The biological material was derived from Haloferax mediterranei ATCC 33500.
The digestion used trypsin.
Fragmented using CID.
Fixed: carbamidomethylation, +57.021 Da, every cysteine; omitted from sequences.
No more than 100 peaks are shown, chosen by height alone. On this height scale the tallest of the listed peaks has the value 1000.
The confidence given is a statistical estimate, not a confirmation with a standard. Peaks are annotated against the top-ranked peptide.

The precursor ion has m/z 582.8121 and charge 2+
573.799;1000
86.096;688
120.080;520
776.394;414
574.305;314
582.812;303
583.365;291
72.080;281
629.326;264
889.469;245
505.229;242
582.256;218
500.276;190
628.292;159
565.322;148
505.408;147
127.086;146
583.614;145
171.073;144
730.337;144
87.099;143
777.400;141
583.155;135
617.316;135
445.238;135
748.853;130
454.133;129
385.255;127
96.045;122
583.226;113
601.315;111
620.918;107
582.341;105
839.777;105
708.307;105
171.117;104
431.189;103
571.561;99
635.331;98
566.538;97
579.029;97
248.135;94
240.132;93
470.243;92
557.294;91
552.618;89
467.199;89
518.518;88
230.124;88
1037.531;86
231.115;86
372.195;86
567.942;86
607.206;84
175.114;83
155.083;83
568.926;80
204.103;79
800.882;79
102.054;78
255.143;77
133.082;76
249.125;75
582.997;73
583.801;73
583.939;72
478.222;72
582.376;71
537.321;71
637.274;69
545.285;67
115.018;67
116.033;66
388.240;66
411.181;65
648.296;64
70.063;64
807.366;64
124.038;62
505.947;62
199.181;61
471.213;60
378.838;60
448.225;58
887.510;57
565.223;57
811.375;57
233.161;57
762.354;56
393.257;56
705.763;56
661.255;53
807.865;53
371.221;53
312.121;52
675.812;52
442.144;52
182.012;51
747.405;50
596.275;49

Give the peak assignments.
385.255 = y3 +LPR, 500.276 = y4 +D, 629.326 = y5 +E, 776.394 = y6 +F, 889.469 = y7 +L, 445.238 = y7²⁺, 255.143 = y2-NH3, 372.195 = b3-NH3, 648.296 = b5-NH3, 762.354 = b6-H2O, 248.135 = a2, 573.799 = p-H2O²⁺, 505.229 = int(LFED), 70.063 = P immonium, 86.096 = L/I immonium, 102.054 = E immonium, 120.080 = F immonium, 87.099 = L/I immonium 13C, 574.305 = p-H2O²⁺ 13C, 777.400 = y6 13C

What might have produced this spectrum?
QFLFEDLPR (99%)

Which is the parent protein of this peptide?
FAD-dependent oxidoreductase (fixC, I3R5W1), residues 399 to 407.

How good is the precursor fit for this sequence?
The theoretical value, m/z 582.8060, yields a relative error of +10.4 ppm.

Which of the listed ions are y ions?
y3, y4, y5, y6 and y7.

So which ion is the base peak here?
The signal at m/z 573.799 corresponds to p-H2O²⁺, namely the whole peptide after loss of water.